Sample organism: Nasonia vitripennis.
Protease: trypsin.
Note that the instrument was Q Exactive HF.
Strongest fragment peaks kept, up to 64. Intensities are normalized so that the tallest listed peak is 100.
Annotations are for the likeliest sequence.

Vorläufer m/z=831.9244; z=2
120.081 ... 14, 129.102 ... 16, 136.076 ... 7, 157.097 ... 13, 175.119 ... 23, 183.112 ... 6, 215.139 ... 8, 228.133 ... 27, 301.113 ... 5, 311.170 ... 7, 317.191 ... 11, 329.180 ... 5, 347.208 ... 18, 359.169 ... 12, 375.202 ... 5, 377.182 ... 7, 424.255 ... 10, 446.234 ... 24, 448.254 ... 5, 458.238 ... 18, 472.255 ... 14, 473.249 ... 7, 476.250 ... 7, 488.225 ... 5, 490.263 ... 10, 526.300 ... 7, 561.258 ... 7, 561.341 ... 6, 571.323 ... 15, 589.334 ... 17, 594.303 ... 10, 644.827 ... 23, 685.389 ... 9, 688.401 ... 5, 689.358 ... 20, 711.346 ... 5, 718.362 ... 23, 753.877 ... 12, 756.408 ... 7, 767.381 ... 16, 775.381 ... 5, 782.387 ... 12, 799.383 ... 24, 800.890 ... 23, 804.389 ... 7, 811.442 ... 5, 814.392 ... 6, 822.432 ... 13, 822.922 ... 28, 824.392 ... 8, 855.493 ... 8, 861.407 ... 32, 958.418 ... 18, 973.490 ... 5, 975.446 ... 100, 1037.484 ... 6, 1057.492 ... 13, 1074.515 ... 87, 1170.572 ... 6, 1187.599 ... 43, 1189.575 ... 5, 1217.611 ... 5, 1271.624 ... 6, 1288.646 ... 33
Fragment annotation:
| m/z | ion |
|---|---|
| 175.119 | y1 |
| 317.191 | y3 |
| 446.234 | y4 |
| 561.258 | y5 |
| 689.358 | y6 |
| 804.389 | y7 |
| 861.407 | y8 |
| 975.446 | y9 |
| 488.225 | y9++ |
| 1074.515 | y10 |
| 1187.599 | y11 |
| 594.303 | y11++ |
| 1288.646 | y12 |
| 644.827 | y12++ |
| 718.362 | y13++ |
| 753.877 | y14++ |
| 782.387 | y15++ |
| 157.097 | b2 |
| 228.133 | b3 |
| 375.202 | b4 |
| 476.250 | b5 |
| 589.334 | b6 |
| 688.401 | b7 |
| 1217.611 | b12 |
| 958.418 | y9-NH3 |
| 1057.492 | y10-NH3 |
| 1170.572 | y11-NH3 |
| 1271.624 | y12-NH3 |
| 458.238 | b5-H2O |
| 571.323 | b6-H2O |
| 129.102 | a2 |
| 347.208 | a4 |
| 448.254 | a5 |
| 561.341 | a6 |
| 822.922 | prec-H2O++ |
| 215.139 | TL internal |
| 377.182 | GAFT internal |
| 120.081 | Imm-F |
Call: VGAFTLVNGDKDEAAR
Conf.: 0.99
Theoretical neutral mass: 1661.8373 Da | Precursor mass error: -1.8 ppm | Share of listed intensity explained: 76% | Bonds covered: 14 of 15 | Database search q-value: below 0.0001 | Stretches of unproven order: none